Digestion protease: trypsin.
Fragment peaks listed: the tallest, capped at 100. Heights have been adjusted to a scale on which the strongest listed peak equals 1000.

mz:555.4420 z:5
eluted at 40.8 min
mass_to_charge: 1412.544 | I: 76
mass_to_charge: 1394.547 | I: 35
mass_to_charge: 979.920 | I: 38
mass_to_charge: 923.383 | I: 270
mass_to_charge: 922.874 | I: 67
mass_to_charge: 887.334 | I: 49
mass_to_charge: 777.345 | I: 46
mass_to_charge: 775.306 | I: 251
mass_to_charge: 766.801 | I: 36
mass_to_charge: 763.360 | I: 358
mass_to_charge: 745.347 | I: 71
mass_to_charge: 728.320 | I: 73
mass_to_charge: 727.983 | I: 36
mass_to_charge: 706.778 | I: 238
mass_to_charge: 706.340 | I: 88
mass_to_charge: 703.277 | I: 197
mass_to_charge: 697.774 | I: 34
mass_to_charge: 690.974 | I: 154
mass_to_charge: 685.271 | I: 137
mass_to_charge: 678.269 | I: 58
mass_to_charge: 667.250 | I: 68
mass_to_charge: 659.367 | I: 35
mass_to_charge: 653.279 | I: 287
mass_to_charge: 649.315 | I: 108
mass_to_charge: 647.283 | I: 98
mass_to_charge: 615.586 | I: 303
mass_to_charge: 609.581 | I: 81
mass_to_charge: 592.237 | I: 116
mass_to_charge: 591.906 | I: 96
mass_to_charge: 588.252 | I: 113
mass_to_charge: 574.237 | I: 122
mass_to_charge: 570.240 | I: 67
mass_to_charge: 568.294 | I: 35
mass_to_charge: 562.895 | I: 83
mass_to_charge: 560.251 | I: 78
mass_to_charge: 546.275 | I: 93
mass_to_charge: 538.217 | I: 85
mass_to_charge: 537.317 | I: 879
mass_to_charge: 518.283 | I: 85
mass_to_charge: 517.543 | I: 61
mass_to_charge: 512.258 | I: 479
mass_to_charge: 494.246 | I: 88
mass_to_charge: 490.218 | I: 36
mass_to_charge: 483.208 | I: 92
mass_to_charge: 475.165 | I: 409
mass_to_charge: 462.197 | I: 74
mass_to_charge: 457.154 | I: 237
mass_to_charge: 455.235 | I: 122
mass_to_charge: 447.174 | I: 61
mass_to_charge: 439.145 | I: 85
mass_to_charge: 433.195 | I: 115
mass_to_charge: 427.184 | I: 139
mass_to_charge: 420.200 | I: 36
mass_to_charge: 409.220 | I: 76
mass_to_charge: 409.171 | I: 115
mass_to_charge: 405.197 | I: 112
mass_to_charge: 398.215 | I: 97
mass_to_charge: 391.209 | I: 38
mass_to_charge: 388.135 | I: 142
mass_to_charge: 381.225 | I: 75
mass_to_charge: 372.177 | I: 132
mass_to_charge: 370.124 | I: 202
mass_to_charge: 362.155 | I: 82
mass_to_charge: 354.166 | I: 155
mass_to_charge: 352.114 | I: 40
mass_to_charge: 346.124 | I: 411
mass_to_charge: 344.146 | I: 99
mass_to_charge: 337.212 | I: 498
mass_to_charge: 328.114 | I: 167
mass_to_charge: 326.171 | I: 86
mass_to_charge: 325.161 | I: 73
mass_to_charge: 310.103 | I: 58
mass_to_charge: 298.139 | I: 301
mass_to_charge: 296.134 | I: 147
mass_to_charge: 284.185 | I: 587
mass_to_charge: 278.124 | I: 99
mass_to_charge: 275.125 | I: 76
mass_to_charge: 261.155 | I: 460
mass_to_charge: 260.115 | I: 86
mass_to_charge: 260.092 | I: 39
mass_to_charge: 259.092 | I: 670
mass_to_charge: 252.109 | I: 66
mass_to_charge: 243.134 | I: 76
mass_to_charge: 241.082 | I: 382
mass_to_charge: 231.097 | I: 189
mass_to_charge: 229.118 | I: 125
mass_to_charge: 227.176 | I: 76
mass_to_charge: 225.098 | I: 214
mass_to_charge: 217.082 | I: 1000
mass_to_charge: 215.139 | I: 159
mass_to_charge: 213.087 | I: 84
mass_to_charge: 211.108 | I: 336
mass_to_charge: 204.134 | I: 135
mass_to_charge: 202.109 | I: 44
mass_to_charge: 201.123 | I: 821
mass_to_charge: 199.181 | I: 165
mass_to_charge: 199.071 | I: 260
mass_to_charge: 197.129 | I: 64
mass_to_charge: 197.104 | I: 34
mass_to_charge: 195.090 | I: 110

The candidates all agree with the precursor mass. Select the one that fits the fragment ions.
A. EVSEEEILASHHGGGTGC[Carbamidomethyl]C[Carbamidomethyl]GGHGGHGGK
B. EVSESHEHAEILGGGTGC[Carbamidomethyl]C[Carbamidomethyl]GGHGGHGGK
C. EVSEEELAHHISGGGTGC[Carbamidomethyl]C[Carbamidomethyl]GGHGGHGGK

Option A: EVSEEEILASHHGGGTGC[Carbamidomethyl]C[Carbamidomethyl]GGHGGHGGK. Count of matched b and y ions: 24 for A, 15 for B and 19 for C.

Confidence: 0.99
Matched peaks: 204.13 = y2; 261.16 = y3; 398.22 = y4; 455.24 = y5; 512.26 = y6; 649.32 = y7; 325.16 = y7++; 706.34 = y8; 763.36 = y9; 923.38 = y10; 462.20 = y10++; 678.27 = y15++; 1412.54 = y16; 706.78 = y16++; 775.31 = y17++; 562.90 = y18+++; 591.91 = y19+++; 922.87 = y20++; 615.59 = y20+++; 653.28 = y21+++; 690.97 = y22+++; 229.12 = b2; 574.24 = b5; 703.28 = b6; 1394.55 = y16-H2O; 697.77 = y16-H2O++; 766.80 = y17-NH3++; 211.11 = b2-H2O; 298.14 = b3-H2O; 427.18 = b4-H2O; 685.27 = b6-H2O; 201.12 = a2; 252.11 = int(HGG); 278.12 = int(ASH-H2O); 296.13 = int(ASH); 328.11 = int(SEE-H2O); 344.15 = int(SHH-H2O); 346.12 = int(SEE); 354.17 = int(EEI-H2O); 362.16 = int(SHH); 370.12 = int(EEE-H2O); 372.18 = int(EEI); 388.14 = int(EEE); 409.22 = int(LASH); 433.20 = int(ASHH); 475.17 = int(SEEE); 592.24 = y19+++ M+1